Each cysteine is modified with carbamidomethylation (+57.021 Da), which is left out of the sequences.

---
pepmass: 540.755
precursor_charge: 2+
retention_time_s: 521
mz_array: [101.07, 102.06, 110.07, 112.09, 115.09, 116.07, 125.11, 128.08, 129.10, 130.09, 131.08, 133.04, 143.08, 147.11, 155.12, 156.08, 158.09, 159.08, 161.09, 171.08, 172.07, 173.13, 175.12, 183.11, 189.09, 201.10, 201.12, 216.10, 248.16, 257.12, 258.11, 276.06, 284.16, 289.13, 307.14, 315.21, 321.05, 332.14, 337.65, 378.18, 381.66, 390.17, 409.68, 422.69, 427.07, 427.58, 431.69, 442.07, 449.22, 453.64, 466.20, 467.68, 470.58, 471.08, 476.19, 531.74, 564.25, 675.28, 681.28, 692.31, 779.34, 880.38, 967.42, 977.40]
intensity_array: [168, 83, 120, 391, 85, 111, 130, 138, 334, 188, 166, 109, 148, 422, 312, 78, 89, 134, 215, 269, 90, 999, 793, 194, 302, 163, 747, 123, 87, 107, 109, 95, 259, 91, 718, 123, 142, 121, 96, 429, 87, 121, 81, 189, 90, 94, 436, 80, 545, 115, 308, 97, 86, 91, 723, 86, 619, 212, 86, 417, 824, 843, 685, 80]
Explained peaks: [(147.11, "y1"), (307.14, "y2"), (378.18, "y3"), (449.22, "y4"), (564.25, "y5"), (692.31, "y6"), (779.34, "y7"), (390.17, "y7^2"), (880.38, "y8"), (967.42, "y9"), (201.12, "b2"), (129.10, "y1-18"), (130.09, "y1-17"), (289.13, "y2-18"), (675.28, "y6-17"), (337.65, "y6-18^2"), (381.66, "y7-17^2"), (431.69, "y8-18^2"), (183.11, "b2-18"), (284.16, "b3-18"), (173.13, "a2"), (115.09, "internal AA-28"), (143.08, "internal AA"), (161.09, "internal ST-28"), (171.08, "internal ST-18"), (189.09, "internal ST"), (216.10, "internal SQ"), (258.11, "internal DAA"), (101.07, "imm Q"), (133.04, "imm C(cam)")]
Candidate peptides: {"LSTSQDAACK": "99%"}
Calculated monoisotopic mass: 1079.4917 Da | Bonds covered: 9 of 9 | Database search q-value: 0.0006 | Source protein: Serine/threonine-protein phosphatase 6 regulatory subunit 3 (PPP6R3, Q5H9R7) | Position in protein: 822-831 | Observed mass: 1079.495 Da

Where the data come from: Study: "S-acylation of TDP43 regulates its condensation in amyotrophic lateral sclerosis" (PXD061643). The sample analysed here came from Homo sapiens. Conditions of this sample: strain: SH-SY5Y; material: cells; genotype: TurboID-TDP43 C244A mutant; extract: streptavidin pull-down. The digest was prepared with trypsin. MS instrument: Q Exactive | fragmentation: HCD.